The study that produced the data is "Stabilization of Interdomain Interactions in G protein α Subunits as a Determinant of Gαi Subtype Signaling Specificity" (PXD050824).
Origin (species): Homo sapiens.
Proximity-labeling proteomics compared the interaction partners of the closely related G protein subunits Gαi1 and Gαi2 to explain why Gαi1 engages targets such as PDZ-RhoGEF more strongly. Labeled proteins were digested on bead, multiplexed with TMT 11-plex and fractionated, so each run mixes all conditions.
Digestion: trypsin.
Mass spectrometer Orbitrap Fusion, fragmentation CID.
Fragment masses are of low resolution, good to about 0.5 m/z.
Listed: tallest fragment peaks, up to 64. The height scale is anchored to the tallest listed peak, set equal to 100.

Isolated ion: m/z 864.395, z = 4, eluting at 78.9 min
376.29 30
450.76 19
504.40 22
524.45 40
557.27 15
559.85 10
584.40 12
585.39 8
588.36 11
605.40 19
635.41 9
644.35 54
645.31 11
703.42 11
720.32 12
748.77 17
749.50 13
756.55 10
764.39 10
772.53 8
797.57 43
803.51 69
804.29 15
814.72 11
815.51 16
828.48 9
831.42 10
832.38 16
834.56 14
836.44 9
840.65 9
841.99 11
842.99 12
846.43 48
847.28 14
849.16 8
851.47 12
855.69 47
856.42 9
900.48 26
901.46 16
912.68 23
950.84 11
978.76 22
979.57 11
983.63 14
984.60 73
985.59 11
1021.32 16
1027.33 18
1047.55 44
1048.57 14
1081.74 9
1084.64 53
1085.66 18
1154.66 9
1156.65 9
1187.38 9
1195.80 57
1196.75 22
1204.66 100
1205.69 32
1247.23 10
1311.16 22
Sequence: [TMT6plex]-TPESQQFPDTENEEYHSDEQNDTQK[TMT6plex]
Reliability: very strong
Next best: n/a
Modified residues: a TMT 6/10/11-plex tag on the N-terminus and a TMT 6/10/11-plex tag on K25
Elemental formula: C139[13C]8H218N36[15N]2O58
Calculated mass: 3453.5486 Da
Backbone bonds with an ion: 14 of 24
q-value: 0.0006
Precursor neutral mass: 3453.551 Da
Matched peaks:
376.29 30 y1
450.76 19 ?
504.40 22 y2
524.45 40 b7++
557.27 15 b3
559.85 10 ?
584.40 12 ?
585.39 8 ?
588.36 11 y3-NH3
605.40 19 y3
635.41 9 ?
644.35 54 b4
645.31 11 b4 13C
703.42 11 y4-NH3
720.32 12 y4
748.77 17 ?
749.50 13 ?
756.55 10 ?
764.39 10 ?
772.53 8 b5
797.57 43 y11++
803.51 69 y18+++
804.29 15 ?
814.72 11 ?
815.51 16 ?
828.48 9 ?
831.42 10 ?
832.38 16 ?
834.56 14 y5
836.44 9 ?
840.65 9 ?
841.99 11 ?
842.99 12 ?
846.43 48 ?
847.28 14 ?
849.16 8 ?
851.47 12 ?
855.69 47 ?
856.42 9 ?
900.48 26 b6
901.46 16 b6 13C
912.68 23 ?
950.84 11 ?
978.76 22 ?
979.57 11 ?
983.63 14 y14++
984.60 73 ?
985.59 11 ?
1021.32 16 ?
1027.33 18 ?
1047.55 44 b7
1048.57 14 b7 13C
1081.74 9 b16++
1084.64 53 ?
1085.66 18 ?
1154.66 9 ?
1156.65 9 ?
1187.38 9 ?
1195.80 57 ?
1196.75 22 ?
1204.66 100 y18++
1205.69 32 ?
1247.23 10 b19++
1311.16 22 b20++